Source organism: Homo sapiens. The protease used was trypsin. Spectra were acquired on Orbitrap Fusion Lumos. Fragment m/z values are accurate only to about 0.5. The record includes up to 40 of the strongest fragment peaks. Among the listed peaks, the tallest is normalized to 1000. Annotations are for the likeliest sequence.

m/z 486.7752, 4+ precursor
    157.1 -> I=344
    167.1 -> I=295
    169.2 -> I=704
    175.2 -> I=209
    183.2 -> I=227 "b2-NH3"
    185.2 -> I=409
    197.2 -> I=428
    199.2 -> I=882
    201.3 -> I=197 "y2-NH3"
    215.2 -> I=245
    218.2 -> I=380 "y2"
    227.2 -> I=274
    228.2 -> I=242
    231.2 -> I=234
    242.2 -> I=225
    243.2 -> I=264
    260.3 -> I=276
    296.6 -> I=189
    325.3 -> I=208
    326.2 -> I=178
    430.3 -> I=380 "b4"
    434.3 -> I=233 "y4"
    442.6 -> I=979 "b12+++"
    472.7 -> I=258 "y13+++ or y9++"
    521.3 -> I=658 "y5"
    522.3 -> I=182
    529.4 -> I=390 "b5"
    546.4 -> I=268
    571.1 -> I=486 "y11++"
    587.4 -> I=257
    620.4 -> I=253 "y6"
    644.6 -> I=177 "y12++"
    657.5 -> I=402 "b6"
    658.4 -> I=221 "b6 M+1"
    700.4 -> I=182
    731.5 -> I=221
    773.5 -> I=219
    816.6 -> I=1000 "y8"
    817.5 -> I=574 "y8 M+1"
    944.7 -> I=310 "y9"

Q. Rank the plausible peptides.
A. KATEVQFPVKPVVSSEAK - 0.99

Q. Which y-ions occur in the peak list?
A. y2, y4, y5, y6, y8, y9, y11 and y12.

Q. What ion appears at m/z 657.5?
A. Ion: b6. m/z: 657.5. Corresponds to the first 6 residues (KATEVQ), charge 1+.

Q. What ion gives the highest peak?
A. m/z 816.6: y8, the last 8 residues (PVVSSEAK), charge 1+.